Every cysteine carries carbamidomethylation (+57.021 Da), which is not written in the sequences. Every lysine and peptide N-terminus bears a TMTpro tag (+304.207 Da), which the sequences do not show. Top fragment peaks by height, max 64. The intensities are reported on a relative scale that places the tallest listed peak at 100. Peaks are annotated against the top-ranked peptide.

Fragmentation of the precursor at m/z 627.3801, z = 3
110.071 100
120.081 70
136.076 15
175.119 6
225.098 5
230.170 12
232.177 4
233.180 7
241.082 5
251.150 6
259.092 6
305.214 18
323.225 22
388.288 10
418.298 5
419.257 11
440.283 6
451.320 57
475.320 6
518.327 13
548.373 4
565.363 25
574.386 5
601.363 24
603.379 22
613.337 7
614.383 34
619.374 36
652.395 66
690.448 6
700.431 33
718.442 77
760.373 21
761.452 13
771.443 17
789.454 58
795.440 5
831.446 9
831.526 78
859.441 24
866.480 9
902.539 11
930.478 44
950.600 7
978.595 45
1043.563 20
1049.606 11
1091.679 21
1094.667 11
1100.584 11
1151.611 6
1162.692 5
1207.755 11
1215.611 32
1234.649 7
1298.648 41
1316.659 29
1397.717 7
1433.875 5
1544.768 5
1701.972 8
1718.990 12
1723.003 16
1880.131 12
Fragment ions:
451.32	y1 +K
565.36	y2 +N
652.40	y3 +S
789.45	y4 +H
902.54	y5 +L
1049.61	y6 +F
1162.69	y7 +L
419.26	b1 +N
518.33	b2 +V
619.37	b3 +T
718.44	b4 +V
831.53	b5 +L
978.60	b6 +F
1091.68	b7 +L
771.44	y4-H2O
601.36	b3-H2O
700.43	b4-H2O
690.45	a4
950.60	a6
1880.13	precursor
225.10	internal-HS
251.15	internal-LH
110.07	H immonium
120.08	F immonium
305.21	whole tag
Candidate peptides:
1) NVTVLFLHSNK [0.99]
PTMs: only the fixed ones
Formula: C74[13C]14H144N18[15N]4O22
Theoretical neutral mass: 1879.1177 Da
Error: +0.4 ppm
Explained intensity: 61%
Bonds covered: 10 of 10
Measured neutral mass: 1879.118 Da

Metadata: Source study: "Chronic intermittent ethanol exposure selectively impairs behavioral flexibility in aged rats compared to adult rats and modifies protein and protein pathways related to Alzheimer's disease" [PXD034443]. Source organism: Rattus norvegicus. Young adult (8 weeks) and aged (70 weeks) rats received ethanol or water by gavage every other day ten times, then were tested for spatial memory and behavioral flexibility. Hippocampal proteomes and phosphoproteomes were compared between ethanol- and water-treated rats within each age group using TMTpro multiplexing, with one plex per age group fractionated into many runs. The sample: material: hippocampus; time: aged (70 weeks old at start); tmt mix: ethanol gavage and water gavage rats; fraction: 23. The sample was digested using trypsin. Instrument: Q Exactive HF.